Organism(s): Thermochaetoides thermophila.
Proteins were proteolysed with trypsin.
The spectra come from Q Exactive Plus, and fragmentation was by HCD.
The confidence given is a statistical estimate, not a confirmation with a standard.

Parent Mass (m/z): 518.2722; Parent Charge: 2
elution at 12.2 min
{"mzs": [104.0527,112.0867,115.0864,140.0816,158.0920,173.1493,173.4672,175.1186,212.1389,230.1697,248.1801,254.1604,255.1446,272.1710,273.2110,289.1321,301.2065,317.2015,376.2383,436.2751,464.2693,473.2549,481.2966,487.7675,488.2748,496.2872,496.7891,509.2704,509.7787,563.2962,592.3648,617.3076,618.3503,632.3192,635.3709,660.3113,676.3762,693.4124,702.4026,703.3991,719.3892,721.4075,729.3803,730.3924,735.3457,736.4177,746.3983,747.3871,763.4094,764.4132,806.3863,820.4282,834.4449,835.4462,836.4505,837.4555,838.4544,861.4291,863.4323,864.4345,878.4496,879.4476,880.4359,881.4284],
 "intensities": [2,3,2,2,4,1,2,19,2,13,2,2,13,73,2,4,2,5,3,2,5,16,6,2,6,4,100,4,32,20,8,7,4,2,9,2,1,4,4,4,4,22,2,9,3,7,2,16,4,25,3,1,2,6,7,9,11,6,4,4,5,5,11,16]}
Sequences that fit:
* (tmt)-AGN(deam)GSLMR (0.90)
Theoretical neutral mass: 1034.5382 Da; Precursor error: -8.0 ppm; Backbone bonds with an ion: 5 of 7; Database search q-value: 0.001; Source protein: ADP-ribosylhydrolase ARH3 (CTHT_0064750, G0SG22); Protein positions: 146-153; Species: Chaetomium thermophilum; Precursor neutral mass: 1034.530 Da
Interpreted peaks:
mz,ion
175.1186,y1
563.2962,y5
735.3457,y7
301.2065,b1
473.2549,b3
617.3076,b5
730.3924,b6
861.4291,b7
158.0920,y1-NH3
289.1321,y2-NH3
660.3113,y6-H2O
273.2110,a1
509.2704,prec-H2O++
104.0527,immonium M
112.0867,immonium R-NH3
230.1697,whole tag